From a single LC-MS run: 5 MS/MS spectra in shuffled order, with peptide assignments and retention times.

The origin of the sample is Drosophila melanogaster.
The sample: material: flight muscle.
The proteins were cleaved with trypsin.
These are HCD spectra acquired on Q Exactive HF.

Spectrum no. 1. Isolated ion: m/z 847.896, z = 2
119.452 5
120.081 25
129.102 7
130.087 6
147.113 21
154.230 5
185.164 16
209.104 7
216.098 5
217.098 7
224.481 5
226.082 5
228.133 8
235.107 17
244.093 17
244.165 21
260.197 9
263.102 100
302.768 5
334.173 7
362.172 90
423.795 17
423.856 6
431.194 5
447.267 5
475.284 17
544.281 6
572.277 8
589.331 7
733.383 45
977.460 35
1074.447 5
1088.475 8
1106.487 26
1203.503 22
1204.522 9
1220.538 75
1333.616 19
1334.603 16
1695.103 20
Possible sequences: {"FDVINEEDGSNSQLK": 0.99}
Ions assigned:
m/z 120.081: Imm-F
m/z 129.102: y1-H2O
m/z 130.087: y1-NH3
m/z 147.113: y1
m/z 216.098: int SQ
m/z 226.082: int NE-H2O
m/z 228.133: int IN
m/z 235.107: a2
m/z 244.093: int NE
m/z 260.197: y2
m/z 263.102: b2
m/z 334.173: a3
m/z 362.172: b3
m/z 475.284: y4
m/z 572.277: b5-NH3
m/z 589.331: y5
m/z 733.383: y7
m/z 977.460: y9
m/z 1088.475: y10-H2O
m/z 1106.487: y10
m/z 1220.538: y11
m/z 1333.616: y12
Elution time: 50.2 minutes

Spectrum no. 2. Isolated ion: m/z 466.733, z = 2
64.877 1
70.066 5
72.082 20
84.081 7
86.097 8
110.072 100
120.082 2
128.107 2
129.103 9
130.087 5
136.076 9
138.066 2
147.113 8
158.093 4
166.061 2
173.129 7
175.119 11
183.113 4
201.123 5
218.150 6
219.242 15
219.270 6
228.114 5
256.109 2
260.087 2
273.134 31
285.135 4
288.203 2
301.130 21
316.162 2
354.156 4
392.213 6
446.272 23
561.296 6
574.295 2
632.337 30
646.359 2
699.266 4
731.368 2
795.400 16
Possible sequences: {"HYADLSAR": 0.99}
Ions assigned:
m/z 86.097: Imm-L/I
m/z 110.072: Imm-H
m/z 136.076: Imm-Y
m/z 158.093: y1-NH3
m/z 173.129: int LS-CO
m/z 175.119: y1
m/z 183.113: int LS-H2O
m/z 201.123: int LS
m/z 273.134: a2
m/z 301.130: b2
m/z 316.162: y3-NH3
m/z 354.156: b3-H2O
m/z 446.272: y4
m/z 561.296: y5
m/z 632.337: y6
m/z 795.400: y7
Elution time: 28.8 minutes

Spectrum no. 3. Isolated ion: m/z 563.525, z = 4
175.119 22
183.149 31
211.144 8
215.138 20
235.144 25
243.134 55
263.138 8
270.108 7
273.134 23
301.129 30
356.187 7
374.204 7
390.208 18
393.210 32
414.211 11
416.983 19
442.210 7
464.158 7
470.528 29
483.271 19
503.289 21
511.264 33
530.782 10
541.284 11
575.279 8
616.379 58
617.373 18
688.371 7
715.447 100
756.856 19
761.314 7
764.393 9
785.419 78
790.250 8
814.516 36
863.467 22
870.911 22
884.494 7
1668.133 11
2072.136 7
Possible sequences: {"PIYHPMNDC[+57.0215]GDHVVLINTR": 0.99}
Ions assigned:
m/z 175.119: y1
m/z 183.149: a2
m/z 211.144: b2
m/z 273.134: int YH-CO
m/z 301.129: int YH
m/z 374.204: b3
m/z 390.208: y3
m/z 414.211: int IYH
m/z 483.271: a4
m/z 503.289: y4
m/z 511.264: b4
m/z 616.379: y5
m/z 715.447: y6
m/z 756.856: y13++
m/z 814.516: y7
m/z 870.911: y15++
Elution time: 50.3 minutes

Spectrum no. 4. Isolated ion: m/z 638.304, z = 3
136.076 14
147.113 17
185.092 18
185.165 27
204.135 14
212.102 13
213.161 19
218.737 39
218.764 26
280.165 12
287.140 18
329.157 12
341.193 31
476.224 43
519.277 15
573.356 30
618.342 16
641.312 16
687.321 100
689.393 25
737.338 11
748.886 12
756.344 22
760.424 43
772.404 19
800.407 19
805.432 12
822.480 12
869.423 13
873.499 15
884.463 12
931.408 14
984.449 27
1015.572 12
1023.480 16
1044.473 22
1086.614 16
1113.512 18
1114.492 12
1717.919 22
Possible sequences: {"GRDFPNIEDLDNWHGK": 0.99}
Ions assigned:
m/z 147.113: y1
m/z 204.135: y2
m/z 212.102: int PN
m/z 287.140: b5++
m/z 329.157: b3
m/z 341.193: y3
m/z 476.224: b4
m/z 641.312: y5
m/z 687.321: b6
m/z 756.344: y6
m/z 772.404: a7
m/z 800.407: b7
m/z 869.423: y7
m/z 984.449: y8
m/z 1044.473: b9
m/z 1113.512: y9
Elution time: 58.1 minutes

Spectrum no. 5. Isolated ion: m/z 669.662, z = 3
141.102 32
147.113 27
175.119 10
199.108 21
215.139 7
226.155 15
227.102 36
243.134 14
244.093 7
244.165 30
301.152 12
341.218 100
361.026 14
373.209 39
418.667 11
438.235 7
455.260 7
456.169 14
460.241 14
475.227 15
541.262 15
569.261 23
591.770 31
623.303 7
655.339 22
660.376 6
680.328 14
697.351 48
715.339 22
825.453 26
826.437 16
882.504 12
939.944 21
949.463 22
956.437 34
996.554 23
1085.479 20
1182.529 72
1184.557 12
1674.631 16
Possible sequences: {"KPEDNLKPEGEFYSPEK": 0.99}
Ions assigned:
m/z 147.113: y1
m/z 226.155: b2
m/z 227.102: b4-NH3++
m/z 373.209: y3
m/z 456.169: int PEDN
m/z 460.241: y4
m/z 569.261: int PEDNL
m/z 591.770: y10++
m/z 623.303: y5
m/z 680.328: b6-NH3
m/z 697.351: b6
m/z 825.453: b7
m/z 939.944: y16++
m/z 956.437: y8
m/z 1085.479: y9
m/z 1182.529: y10
Elution time: 44.4 minutes